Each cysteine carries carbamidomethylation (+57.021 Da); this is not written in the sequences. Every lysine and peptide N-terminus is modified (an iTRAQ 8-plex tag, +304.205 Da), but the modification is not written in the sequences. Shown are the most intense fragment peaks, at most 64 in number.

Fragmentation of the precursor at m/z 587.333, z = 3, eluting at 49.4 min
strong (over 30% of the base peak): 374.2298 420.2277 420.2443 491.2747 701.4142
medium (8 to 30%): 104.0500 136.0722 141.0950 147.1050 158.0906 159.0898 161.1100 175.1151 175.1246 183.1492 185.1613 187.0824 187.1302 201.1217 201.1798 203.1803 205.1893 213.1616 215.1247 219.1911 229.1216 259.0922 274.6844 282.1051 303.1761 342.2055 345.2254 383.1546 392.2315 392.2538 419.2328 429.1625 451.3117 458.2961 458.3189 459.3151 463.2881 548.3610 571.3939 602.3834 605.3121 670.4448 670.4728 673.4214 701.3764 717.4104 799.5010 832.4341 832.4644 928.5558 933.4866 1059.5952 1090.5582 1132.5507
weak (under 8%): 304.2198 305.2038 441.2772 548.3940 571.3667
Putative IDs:
1. DAPLMEEVLLVAR 99%
Modifications: only the fixed ones
Explained intensity: 41%
Precursor neutral mass: 1758.977 Da
Fragment assignments:
ion	m/z
imm M	104.05
y(1)-NH3	158.09
int EVL	342.21
y(3)	345.23
a(1)	392.25
b(1)	420.24
y(4)-NH3	441.28
y(4)	458.32
a(2)	463.29
b(2)	491.27
y(5)	571.39
y(6)	670.47
a(4)	673.42
b(4)	701.41
y(7)	799.50
b(5)	832.46
y(8)	928.56
y(9)	1059.60
b(7)	1090.56

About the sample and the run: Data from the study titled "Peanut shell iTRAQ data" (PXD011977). The sample was prepared from Arachis hypogaea. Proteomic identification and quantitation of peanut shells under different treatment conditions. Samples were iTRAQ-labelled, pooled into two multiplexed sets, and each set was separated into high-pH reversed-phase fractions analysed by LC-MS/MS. Cleaved with trypsin. Instrument used: TripleTOF 5600.